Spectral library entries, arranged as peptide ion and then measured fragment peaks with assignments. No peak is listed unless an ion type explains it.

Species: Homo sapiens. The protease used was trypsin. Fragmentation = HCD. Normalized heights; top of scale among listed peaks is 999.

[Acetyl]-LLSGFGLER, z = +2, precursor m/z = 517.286
• 120.081:103 (Imm-F)
• 128.107:617 (a1+)
• 158.092:22 (y1-NH3+)
• 173.127:23 (internal LS-CO)
• 175.119:103 (y1+)
• 201.123:13 (internal LS)
• 241.191:338 (a2+)
• 269.187:87 (b2+)
• 304.162:20 (y2+)
• 318.185:22 (internal FGL)
• 356.218:24 (b3+)
• 395.230:12 (b4-H2O+)
• 417.249:28 (y3+)
• 474.268:74 (y4+)
• 621.334:68 (y5+)
• 678.358:189 (y6+)
• 747.385:25 (y7-H2O+)
• 765.389:999 (y7+)
• 878.471:253 (y8+)
Assignment confidence: firm

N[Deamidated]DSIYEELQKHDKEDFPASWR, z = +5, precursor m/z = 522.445
• 120.081:248 (Imm-F)
• 136.075:753 (Imm-Y)
• 173.128:489 (internal SI-CO)
• 175.119:169 (y1+)
• 201.123:131 (internal SI)
• 203.066:287 (a2+)
• 231.061:268 (b2+)
• 249.159:793 (internal IY-CO)
• 265.118:149 (internal YE-CO)
• 274.117:52 (internal SW)
• 277.154:173 (internal IY)
• 293.112:156 (internal YE)
• 299.657:54 (y5-H2O++)
• 300.086:134 (b3-H2O+)
• 308.663:314 (y5++)
• 318.093:152 (b3+)
• 361.195:153 (y2+)
• 413.161:60 (b4-H2O+)
• 422.155:81 (internal YEE)
• 448.229:999 (y3+)
• 519.267:567 (y4+)
• 598.307:90 (y5-H2O+)
• 616.319:480 (y5+)
• 629.312:71 (y15+++)
• 726.678:163 (y17+++)
• 763.382:115 (y6+)
Assignment confidence: firm

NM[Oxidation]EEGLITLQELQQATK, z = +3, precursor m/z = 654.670
• 101.071:328 (Imm-Q)
• 102.055:100 (Imm-E)
• 129.102:999 (y1-H2O+)
• 130.086:380 (y1-NH3+)
• 147.113:602 (y1+)
• 187.144:427 (internal IT-CO)
• 197.129:390 (internal IT-H2O)
• 198.088:377 (b2-CH4SO+)
• 215.139:344 (internal IT)
• 240.098:114 (internal QE-H2O)
• 242.151:400 (internal LQ)
• 248.161:275 (y2+)
• 258.109:144 (internal QE)
• 262.086:435 (b2+)
• 319.198:268 (y3+)
• 353.184:106 (internal LQE-H2O)
• 370.211:110 (internal LQQ)
• 371.193:156 (internal LQE)
• 391.128:241 (b3+)
• 429.246:106 (y4-H2O+)
• 430.231:317 (y4-NH3+)
• 447.256:144 (y4+)
• 557.302:98 (y5-H2O+)
• 558.292:329 (y5-NH3+)
• 575.314:330 (y5+)
• 577.190:146 (b5+)
• 626.280:109 (b6-CH4SO+)
• 662.280:275 (a6+)
• 672.268:104 (b6-H2O+)
• 688.398:495 (y6+)
• 690.273:508 (b6+)
• 817.441:587 (y7+)
• 927.489:101 (y8-H2O+)
• 928.470:516 (y8-NH3+)
• 945.501:430 (y8+)
Assignment confidence: firm

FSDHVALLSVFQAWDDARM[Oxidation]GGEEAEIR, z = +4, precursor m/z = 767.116
• 101.071:80 (Imm-Q)
• 102.055:60 (Imm-E)
• 110.072:149 (Imm-H)
• 120.081:999 (Imm-F)
• 158.092:33 (y1-NH3+)
• 159.092:146 (Imm-W)
• 175.119:207 (y1+)
• 201.123:55 (internal LS)
• 243.133:32 (internal EI)
• 276.133:211 (internal FQ)
• 288.202:404 (y2+)
• 347.168:33 (internal FQA)
• 487.193:65 (b4+)
• 488.281:91 (y4+)
• 585.796:342 (y11-CH4SO++)
• 617.319:77 (y5+)
• 617.797:152 (y11++)
• 643.310:222 (y12-CH4SO++)
• 657.298:227 (b6+)
• 675.309:98 (y12++)
• 732.818:96 (y13++)
• 742.383:64 (a7+)
• 770.382:248 (b7+)
• 793.862:362 (y14-CH4SO++)
• 825.859:191 (y14++)
• 829.378:393 (y15-CH4SO++)
• 860.409:84 (y8+)
• 861.381:229 (y15++)
• 893.406:120 (y16-CH4SO++)
• 916.887:66 (y16-NH3++)
• 925.410:66 (y16++)
• 943.449:92 (b17-NH3++)
• 952.489:273 (b9-H2O+)
• 966.944:185 (y17-CH4SO++)
• 970.507:111 (b9+)
• 998.945:75 (y17++)
• 1051.562:138 (b10-H2O+)
• 1069.565:64 (b10+)
Assignment confidence: firm